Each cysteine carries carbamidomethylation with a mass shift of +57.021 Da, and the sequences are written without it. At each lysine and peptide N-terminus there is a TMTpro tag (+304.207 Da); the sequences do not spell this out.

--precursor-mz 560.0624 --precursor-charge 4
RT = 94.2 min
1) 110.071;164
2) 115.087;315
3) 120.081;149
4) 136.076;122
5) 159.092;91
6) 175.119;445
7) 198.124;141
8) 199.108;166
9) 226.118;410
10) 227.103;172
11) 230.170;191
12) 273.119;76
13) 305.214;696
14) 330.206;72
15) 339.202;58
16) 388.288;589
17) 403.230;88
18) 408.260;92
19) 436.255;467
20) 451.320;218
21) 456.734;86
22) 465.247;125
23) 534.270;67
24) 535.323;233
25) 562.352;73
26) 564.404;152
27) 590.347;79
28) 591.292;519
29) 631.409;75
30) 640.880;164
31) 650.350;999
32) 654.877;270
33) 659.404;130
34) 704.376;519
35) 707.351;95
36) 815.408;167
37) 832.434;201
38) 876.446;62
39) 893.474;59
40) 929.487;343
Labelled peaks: 175.119 (y1), 403.230 (y3), 534.270 (y4), 591.292 (y5), 704.376 (y6), 832.434 (y7), 929.487 (y8), 465.247 (y8++), 436.255 (b1), 535.323 (b2), 650.350 (b3), 876.446 (b5), 654.877 (b6++), 273.119 (y2-NH3), 815.408 (y7-NH3), 456.734 (y8-NH3++), 408.260 (a1), 198.124 (int PQ-CO), 199.108 (int PE-CO), 226.118 (int PQ), 227.103 (int PE), 339.202 (int PQL), 562.352 (int EK), 659.404 (int PEK), 305.214 (whole tag)
Top hit: MVDPEKPQLGMIDR (prob. 99%)
PTMs: only the fixed ones | Formula: C85[13C]14H167N21[15N]4O28S2 | Calculated mass: 2236.2205 Da | Precursor mass error: +0.0 ppm | Bonds covered: 11 of 13 | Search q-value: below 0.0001 | Protein's organism: Homo sapiens | Measured neutral mass: 2236.220 Da

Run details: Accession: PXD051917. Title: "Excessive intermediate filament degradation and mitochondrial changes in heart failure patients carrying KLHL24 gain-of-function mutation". Source organism: Homo sapiens. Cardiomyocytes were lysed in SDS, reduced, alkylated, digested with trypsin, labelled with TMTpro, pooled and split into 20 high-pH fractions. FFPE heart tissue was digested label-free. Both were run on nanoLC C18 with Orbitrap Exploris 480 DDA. Protease for the digest: trypsin. Mass spectrometer: Orbitrap Exploris 480. Fragmentation method: HCD.